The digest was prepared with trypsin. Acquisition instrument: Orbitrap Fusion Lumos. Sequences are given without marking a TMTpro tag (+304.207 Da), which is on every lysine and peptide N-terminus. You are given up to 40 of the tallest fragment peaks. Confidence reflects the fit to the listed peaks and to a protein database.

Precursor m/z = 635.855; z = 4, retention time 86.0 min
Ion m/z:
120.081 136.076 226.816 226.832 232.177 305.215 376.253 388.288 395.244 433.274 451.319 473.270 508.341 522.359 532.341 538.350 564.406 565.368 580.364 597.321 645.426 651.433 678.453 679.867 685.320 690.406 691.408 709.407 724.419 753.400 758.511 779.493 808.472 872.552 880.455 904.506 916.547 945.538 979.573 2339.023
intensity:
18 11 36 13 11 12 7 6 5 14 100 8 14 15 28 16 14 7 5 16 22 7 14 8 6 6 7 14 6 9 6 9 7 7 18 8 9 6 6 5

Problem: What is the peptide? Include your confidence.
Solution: QVLLNYFGNLEHVEEK
P(correct): 99%
Not ruled out: n/a

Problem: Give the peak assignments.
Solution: imm F = 120.081; imm Y = 136.076; intact tag = 305.215; b1 = 433.274; y1 = 451.319; y5++ = 473.270; b2 = 532.341; y2 = 580.364; b3 = 645.426; y9++ = 679.867; y3 = 709.407; y10++ = 753.400; b4 = 758.511; y4 = 808.472; b5 = 872.552; y5 = 945.538

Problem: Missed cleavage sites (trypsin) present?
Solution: None.

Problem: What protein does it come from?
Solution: Inositol-1-monophosphatase (suhB, Q6MI40), residues 26 to 41.